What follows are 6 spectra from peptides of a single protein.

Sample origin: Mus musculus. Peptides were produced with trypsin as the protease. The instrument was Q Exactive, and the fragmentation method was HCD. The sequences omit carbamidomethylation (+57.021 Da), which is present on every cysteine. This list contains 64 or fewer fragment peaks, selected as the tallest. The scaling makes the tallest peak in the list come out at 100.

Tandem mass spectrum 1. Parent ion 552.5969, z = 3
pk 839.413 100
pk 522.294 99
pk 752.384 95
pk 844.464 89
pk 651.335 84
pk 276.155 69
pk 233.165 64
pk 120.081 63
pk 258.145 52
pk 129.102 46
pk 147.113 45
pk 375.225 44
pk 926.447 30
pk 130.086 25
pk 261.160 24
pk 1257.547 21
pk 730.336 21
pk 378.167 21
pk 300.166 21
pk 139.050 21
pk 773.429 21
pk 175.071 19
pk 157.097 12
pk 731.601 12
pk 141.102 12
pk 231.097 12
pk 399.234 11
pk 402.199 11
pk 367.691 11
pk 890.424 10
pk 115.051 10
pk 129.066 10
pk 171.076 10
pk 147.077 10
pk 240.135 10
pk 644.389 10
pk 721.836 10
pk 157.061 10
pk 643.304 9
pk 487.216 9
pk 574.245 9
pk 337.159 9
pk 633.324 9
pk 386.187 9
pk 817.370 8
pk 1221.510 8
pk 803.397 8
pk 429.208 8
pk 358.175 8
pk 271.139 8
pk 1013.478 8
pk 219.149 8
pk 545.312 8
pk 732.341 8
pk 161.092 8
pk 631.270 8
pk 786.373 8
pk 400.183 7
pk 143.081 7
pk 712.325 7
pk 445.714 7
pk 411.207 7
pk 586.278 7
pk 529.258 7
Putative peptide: VGK(gg)EDSSSTEFVEK
Certainty: 99%
Other possibilities: none
Explained peaks: 120.08 [immonium F] | 129.10 [a(2)] | 130.09 [y(1)-NH3] | 147.08 [int. SS-CO] | 147.11 [y(1)] | 157.06 [int. SS-H2O] | 157.10 [b(2)] | 175.07 [int. SS] | 231.10 [int. TE] | 258.15 [y(2)-H2O] | 276.16 [y(2)] | 300.17 [int. GK(gg)] | 367.69 [y(6)-H2O 2+] | 375.23 [y(3)] | 378.17 [int. TEF] | 399.23 [b(3)] | 400.18 [b(7)-H2O 2+] | 411.21 [y(7)-H2O 2+] | 429.21 [int. GK(gg)E] | 487.22 [int. K(gg)ED] | 522.29 [y(4)] | 574.25 [int. K(gg)EDS] | 633.32 [y(5)-H2O] | 643.30 [b(5)] | 651.34 [y(5)] | 712.33 [b(6)-H2O] | 730.34 [b(6)] | 752.38 [y(6)] | 817.37 [b(7)] | 839.41 [y(7)] | 926.45 [y(8)] | 1013.48 [y(9)] | 1257.55 [y(11)]

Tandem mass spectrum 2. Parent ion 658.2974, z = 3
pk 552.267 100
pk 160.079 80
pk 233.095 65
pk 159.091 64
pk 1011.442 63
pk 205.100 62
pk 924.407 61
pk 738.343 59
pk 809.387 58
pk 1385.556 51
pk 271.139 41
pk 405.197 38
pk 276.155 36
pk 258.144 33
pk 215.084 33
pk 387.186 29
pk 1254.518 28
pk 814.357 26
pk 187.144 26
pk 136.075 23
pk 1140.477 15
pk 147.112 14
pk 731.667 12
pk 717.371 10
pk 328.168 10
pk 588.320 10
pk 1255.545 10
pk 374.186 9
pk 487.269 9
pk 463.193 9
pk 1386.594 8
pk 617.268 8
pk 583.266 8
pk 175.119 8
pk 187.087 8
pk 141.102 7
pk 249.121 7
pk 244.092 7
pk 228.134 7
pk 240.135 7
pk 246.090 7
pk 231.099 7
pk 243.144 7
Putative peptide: MTIK(gg)MNESDAWFEEK
Certainty: 99%
Other possibilities: none
Explained peaks: 147.11 [y(1)] | 159.09 [immonium W] | 205.10 [a(2)] | 215.08 [b(2)-H2O] | 233.10 [b(2)] | 244.09 [int. NE] | 246.09 [int. MN] | 258.14 [y(2)-H2O] | 276.16 [y(2)] | 328.17 [b(3)-H2O] | 374.19 [int. K(gg)M] | 387.19 [y(3)-H2O] | 405.20 [y(3)] | 463.19 [int. WFE] | 487.27 [int. IK(gg)M] | 552.27 [y(4)] | 588.32 [b(4)] | 617.27 [int. K(gg)MNE] | 738.34 [y(5)] | 809.39 [y(6)] | 814.36 [y(12) 2+] | 924.41 [y(7)] | 1011.44 [y(8)] | 1140.48 [y(9)] | 1254.52 [y(10)] | 1385.56 [y(11)]

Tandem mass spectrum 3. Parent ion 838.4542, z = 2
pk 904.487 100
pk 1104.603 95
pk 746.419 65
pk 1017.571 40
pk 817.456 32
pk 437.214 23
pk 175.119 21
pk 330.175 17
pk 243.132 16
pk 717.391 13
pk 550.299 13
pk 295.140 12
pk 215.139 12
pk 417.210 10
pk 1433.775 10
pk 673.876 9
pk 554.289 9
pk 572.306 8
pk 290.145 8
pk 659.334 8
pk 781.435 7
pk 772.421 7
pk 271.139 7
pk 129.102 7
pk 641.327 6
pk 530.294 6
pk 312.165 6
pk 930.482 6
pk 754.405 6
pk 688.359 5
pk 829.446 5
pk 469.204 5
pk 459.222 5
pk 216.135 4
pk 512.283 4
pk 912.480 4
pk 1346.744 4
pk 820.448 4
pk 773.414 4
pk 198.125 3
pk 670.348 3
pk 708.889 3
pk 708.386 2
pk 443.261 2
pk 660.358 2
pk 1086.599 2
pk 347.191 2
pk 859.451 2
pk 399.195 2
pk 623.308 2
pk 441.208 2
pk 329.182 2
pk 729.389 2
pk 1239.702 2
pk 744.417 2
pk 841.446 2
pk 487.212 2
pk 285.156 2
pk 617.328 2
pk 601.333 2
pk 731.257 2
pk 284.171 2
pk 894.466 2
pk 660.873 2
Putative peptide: IESK(gg)SISAPVIFDR
Certainty: 99%
Other possibilities: none
Explained peaks: 175.12 [y(1)] | 215.14 [a(2)] | 243.13 [b(2)] | 290.15 [y(2)] | 312.17 [int. SK(gg)-H2O] | 330.18 [int. SK(gg)] | 417.21 [int. SK(gg)S] | 437.21 [y(3)] | 441.21 [int. ESK(gg)-H2O] | 443.26 [int. K(gg)SI] | 459.22 [int. ESK(gg)] | 530.29 [int. SK(gg)SI] | 550.30 [y(4)] | 554.29 [b(4)-H2O] | 572.31 [b(4)] | 641.33 [b(5)-H2O] | 659.33 [b(5)] | 673.88 [y(11) 2+] | 708.39 [y(12)-H2O 2+] | 708.89 [y(12)-H2O 2+ isotope] | 717.39 [y(12) 2+] | 729.39 [y(6)-NH3] | 746.42 [y(6)] | 754.41 [b(6)-H2O] | 772.42 [b(6)] | 817.46 [y(7)] | 829.45 [parent-H2O 2+] | 841.45 [b(7)-H2O] | 859.45 [b(7)] | 904.49 [y(8)] | 912.48 [b(8)-H2O] | 930.48 [b(8)] | 1017.57 [y(9)] | 1086.60 [y(10)-H2O] | 1104.60 [y(10)] | 1239.70 [b(11)] | 1346.74 [y(11)] | 1433.78 [y(12)]

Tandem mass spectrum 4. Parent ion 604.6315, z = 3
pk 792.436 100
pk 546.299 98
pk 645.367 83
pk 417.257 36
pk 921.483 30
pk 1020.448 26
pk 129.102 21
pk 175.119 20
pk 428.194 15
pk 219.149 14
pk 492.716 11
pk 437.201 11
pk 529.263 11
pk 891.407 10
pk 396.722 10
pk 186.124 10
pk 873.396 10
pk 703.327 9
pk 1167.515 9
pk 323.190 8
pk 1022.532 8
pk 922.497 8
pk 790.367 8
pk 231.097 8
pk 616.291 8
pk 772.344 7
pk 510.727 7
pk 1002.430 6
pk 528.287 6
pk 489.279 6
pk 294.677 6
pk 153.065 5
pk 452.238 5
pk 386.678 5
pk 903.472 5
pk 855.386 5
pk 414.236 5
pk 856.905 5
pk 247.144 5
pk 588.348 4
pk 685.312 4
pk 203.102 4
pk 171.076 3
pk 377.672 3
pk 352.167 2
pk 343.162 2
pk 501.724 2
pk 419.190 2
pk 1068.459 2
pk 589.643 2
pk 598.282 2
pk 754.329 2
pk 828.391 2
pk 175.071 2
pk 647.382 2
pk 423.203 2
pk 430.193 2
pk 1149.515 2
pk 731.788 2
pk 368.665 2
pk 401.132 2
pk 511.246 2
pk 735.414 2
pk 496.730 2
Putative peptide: VGKEDSSSTEFVEK(gg)R
Certainty: 99%
Other possibilities: none
Explained peaks: 129.10 [a(2)] | 175.07 [int. SS] | 175.12 [y(1)] | 186.12 [int. GK] | 203.10 [int. TE-CO] | 219.15 [int. FV-CO] | 231.10 [int. TE] | 247.14 [int. FV] | 323.19 [y(4) 2+] | 343.16 [b(7)-H2O 2+] | 352.17 [b(7) 2+] | 386.68 [b(8)-H2O 2+] | 396.72 [y(5) 2+] | 414.24 [b(4)] | 417.26 [y(2)] | 430.19 [int. GKED] | 437.20 [b(9)-H2O 2+] | 452.24 [y(6)-H2O 2+] | 501.72 [b(10)-H2O 2+] | 510.73 [b(10) 2+] | 511.25 [b(5)-H2O] | 528.29 [y(3)-H2O] | 529.26 [b(5)] | 546.30 [y(3)] | 598.28 [b(6)-H2O] | 616.29 [b(6)] | 645.37 [y(4)] | 685.31 [b(7)-H2O] | 703.33 [b(7)] | 772.34 [b(8)-H2O] | 790.37 [b(8)] | 792.44 [y(5)] | 828.39 [y(13) 2+] | 856.91 [y(14) 2+] | 873.40 [b(9)-H2O] | 891.41 [b(9)] | 903.47 [y(6)-H2O] | 921.48 [y(6)] | 1002.43 [b(10)-H2O] | 1020.45 [b(10)] | 1022.53 [y(7)] | 1149.52 [b(11)-H2O] | 1167.52 [b(11)]

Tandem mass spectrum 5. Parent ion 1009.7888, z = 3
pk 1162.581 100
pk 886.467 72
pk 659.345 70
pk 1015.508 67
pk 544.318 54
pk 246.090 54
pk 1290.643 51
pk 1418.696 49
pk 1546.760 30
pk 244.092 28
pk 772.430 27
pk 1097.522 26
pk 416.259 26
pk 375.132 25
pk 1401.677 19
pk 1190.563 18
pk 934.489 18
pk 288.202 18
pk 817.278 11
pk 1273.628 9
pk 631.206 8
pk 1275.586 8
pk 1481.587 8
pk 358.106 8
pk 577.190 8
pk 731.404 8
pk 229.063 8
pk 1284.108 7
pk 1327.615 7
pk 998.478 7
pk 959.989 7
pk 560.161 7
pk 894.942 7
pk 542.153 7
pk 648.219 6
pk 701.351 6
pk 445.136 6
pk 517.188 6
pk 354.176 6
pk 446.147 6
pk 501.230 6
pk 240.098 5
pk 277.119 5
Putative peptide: MNESDAWFEEK(gg)QQQFENLDQQLR
Certainty: 99%
Other possibilities: none
Explained peaks: 229.06 [b(2)-NH3] | 244.09 [int. NE] | 246.09 [b(2)] | 277.12 [int. FE] | 288.20 [y(2)] | 358.11 [b(3)-NH3] | 375.13 [b(3)] | 416.26 [y(3)] | 445.14 [b(4)-NH3] | 446.15 [int. NESD] | 501.23 [int. EEK(gg)] | 544.32 [y(4)] | 560.16 [b(5)-NH3] | 577.19 [b(5)] | 631.21 [b(6)-NH3] | 648.22 [b(6)] | 659.35 [y(5)] | 772.43 [y(6)] | 817.28 [b(7)-NH3] | 886.47 [y(7)] | 894.94 [y(13) 2+] | 998.48 [y(8)-NH3] | 1015.51 [y(8)] | 1097.52 [y(16) 2+] | 1162.58 [y(9)] | 1190.56 [y(17) 2+] | 1273.63 [y(10)-NH3] | 1290.64 [y(10)] | 1401.68 [y(11)-NH3] | 1418.70 [y(11)] | 1481.59 [b(11)] | 1546.76 [y(12)]

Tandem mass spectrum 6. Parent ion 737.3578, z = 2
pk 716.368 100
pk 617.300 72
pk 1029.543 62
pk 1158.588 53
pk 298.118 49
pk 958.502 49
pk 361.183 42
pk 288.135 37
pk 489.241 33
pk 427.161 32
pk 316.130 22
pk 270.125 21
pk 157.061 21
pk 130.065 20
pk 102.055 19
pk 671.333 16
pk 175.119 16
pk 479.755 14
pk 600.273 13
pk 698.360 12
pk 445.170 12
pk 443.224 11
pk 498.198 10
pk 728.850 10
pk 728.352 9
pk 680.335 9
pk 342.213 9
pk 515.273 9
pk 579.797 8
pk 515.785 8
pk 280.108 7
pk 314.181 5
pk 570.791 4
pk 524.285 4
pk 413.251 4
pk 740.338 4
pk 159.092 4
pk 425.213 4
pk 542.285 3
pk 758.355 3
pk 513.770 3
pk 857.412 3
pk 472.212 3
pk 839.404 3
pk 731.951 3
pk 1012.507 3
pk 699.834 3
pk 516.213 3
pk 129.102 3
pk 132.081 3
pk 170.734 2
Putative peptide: EWEAK(gg)VQQGER
Certainty: 99%
Other possibilities: none
Explained peaks: 102.06 [a(1)] | 159.09 [immonium W] | 175.12 [y(1)] | 288.14 [a(2)] | 298.12 [b(2)-H2O] | 314.18 [int. AK(gg)] | 316.13 [b(2)] | 342.21 [int. K(gg)V] | 361.18 [y(3)] | 413.25 [int. AK(gg)V] | 425.21 [int. EAK(gg)-H2O] | 427.16 [b(3)-H2O] | 443.22 [int. EAK(gg)] | 445.17 [b(3)] | 472.21 [y(4)-NH3] | 479.76 [y(7) 2+] | 489.24 [y(4)] | 498.20 [b(4)-H2O] | 515.27 [y(8) 2+] | 516.21 [b(4)] | 570.79 [y(9)-H2O 2+] | 579.80 [y(9) 2+] | 600.27 [y(5)-NH3] | 617.30 [y(5)] | 698.36 [y(6)-H2O] | 716.37 [y(6)] | 728.35 [parent-H2O 2+] | 728.85 [parent-NH3 2+] | 740.34 [b(5)-H2O] | 758.36 [b(5)] | 839.40 [b(6)-H2O] | 857.41 [b(6)] | 958.50 [y(7)] | 1012.51 [y(8)-NH3] | 1029.54 [y(8)] | 1158.59 [y(9)]

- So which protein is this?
  Sorting nexin-2 (Snx2, Q9CWK8).

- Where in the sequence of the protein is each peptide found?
  IESKSISAPVIFDR (113-126), VGKEDSSSTEFVEK (221-234), VGKEDSSSTEFVEKR (221-235), MTIKMNESDAWFEEK (295-309), MNESDAWFEEKQQQFENLDQQLR (299-321), EWEAKVQQGER (452-462).

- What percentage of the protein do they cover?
  67/519 residues (13%).